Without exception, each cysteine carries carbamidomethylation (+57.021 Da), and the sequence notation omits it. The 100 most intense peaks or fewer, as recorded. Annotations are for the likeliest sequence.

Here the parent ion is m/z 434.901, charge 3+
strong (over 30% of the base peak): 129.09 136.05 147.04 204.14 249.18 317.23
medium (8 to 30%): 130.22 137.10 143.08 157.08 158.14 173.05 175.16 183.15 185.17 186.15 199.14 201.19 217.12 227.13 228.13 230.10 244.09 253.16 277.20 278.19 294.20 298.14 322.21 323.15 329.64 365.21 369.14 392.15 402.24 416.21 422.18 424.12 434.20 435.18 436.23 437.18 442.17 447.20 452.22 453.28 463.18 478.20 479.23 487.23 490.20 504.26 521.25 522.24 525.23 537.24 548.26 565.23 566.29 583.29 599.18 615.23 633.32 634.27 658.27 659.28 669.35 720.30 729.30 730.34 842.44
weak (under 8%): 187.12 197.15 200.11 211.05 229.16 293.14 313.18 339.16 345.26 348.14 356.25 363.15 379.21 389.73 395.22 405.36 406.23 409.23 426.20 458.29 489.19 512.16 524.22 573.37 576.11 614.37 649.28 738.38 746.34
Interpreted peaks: y1 +K 147.04, y2 +M 278.19, y3++ +E 204.14, y4 +N 521.25, y5 +H 658.27, y5++ 329.64, y6 +A 729.30, y6++ 365.21, y7 +I 842.44, y8++ +L 478.20, b2 +YL 277.20, b3 +A 348.14, b6++ +LIA 323.15, y1-H2O 129.09, a2 249.18, immonium Y 136.05, y4 isotope 522.24
Peptide call: YLALIAHNEMK
Match confidence: almost certain, 99%
Monoisotopic mass: 1301.6802 Da
Matched intensity: 32%
Backbone bonds with an ion: 9 of 10
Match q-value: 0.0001

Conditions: Organism: Trichodesmium erythraeum IMS101. Sample details: strain: IMS101. The protein sample was treated with trypsin for digestion. Data acquired on Orbitrap Fusion. Fragment m/z values are accurate only to about 0.5.